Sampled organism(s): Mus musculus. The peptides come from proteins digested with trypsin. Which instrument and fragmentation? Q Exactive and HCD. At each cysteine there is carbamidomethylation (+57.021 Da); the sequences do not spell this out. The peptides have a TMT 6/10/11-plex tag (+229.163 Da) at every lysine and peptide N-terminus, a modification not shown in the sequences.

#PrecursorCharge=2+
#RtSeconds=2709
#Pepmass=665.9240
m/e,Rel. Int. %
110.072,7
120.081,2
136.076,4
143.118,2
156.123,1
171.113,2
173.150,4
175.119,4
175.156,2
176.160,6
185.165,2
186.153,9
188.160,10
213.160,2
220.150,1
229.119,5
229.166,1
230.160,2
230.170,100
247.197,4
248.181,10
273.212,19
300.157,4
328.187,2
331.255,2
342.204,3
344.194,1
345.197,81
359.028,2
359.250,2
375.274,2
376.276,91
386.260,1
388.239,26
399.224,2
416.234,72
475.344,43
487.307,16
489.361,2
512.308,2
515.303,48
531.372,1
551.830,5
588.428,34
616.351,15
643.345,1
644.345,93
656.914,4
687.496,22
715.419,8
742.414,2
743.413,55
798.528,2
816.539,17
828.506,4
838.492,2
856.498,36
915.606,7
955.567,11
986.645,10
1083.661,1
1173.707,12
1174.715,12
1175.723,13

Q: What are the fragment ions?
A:
- cleaved tag, 230.170
- b4, 644.345
- y1, 376.276
- b1, 345.197
- b2, 416.234
- b5, 743.413
- b3, 515.303
- y2, 475.344
- b6, 856.498
- y3, 588.428
- a2, 388.239
- y4, 687.496
- y5, 816.539
- a3, 487.307
- a4, 616.351
- b7, 955.567
- y7, 986.645
- a5, 715.419
- y6, 915.606
- internal-VE, 229.119
- a6, 828.506
- internal-AVE, 300.157
- prec-18^2, 656.914
- internal-EVL, 342.204
- y5-18, 798.528
- internal-AV, 171.113
- internal-VEV, 328.187
- internal-AVEV, 399.224
- internal-AV-28, 143.118
- y1-17, 359.250
- internal-VL, 213.160
- b6-18, 838.492
- internal-VL-28, 185.165

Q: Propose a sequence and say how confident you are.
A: DAVEVLVK
Certainty: 0.99

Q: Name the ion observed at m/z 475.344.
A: At m/z 475.344 the ion is y2, which denotes the last 2 residues (VK), charge 1+.

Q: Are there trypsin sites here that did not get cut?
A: Count: 0.